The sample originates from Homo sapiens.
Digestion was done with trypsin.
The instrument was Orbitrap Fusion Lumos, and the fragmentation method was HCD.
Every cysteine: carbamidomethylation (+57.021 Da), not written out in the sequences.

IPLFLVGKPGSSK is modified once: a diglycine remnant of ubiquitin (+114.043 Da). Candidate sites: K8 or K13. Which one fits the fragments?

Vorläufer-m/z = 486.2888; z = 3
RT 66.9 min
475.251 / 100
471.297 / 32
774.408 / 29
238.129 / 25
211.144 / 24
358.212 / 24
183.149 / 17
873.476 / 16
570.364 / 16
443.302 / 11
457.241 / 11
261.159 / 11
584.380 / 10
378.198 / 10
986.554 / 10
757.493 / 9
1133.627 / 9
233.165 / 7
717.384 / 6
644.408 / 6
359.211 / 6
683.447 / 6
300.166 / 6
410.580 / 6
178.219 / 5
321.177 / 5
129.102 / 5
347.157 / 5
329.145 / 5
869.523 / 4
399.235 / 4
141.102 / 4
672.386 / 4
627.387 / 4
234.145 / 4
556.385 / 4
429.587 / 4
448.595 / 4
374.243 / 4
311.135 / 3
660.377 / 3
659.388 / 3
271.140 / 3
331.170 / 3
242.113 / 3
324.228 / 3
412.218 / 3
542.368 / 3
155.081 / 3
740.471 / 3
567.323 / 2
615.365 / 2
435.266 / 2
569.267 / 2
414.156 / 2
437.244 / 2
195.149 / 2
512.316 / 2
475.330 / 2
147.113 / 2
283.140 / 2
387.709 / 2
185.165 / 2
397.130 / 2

Agreement with y5(2+) at 238.129, y4 at 378.198 and y5 at 475.251 is found for K8 but not for K13. K8 carries the modification: IPLFLVGK[+114.0429]PGSSK.

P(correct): 99%
Peak assignments: 129.102 y1-H2O | 147.113 y1 | 155.081 internal-PG | 183.149 a2 | 211.144 b2 | 233.165 internal-LF-CO | 234.145 y2 | 238.129 y5(2+) | 242.113 internal-PGS | 261.159 internal-LF | 300.166 internal-GK[+114.0429] | 321.177 y3 | 324.228 b3 | 329.145 internal-PGSS | 358.212 internal-PLF | 374.243 internal-LFL | 378.198 y4 | 387.709 y7(2+) | 399.235 internal-VGK[+114.0429] | 437.244 y8(2+) | 443.302 a4 | 448.595 y12(3+) | 457.241 y5-H2O | 471.297 b4 | 475.251 y5 | 512.316 internal-LVGK[+114.0429] | 556.385 a5 | 567.323 y10(2+) | 570.364 internal-PLFLV | 584.380 b5 | 627.387 internal-PLFLVG | 672.386 y12(2+) | 683.447 b6 | 717.384 y6 | 740.471 b7 | 774.408 y7 | 873.476 y8 | 986.554 y9 | 1133.627 y10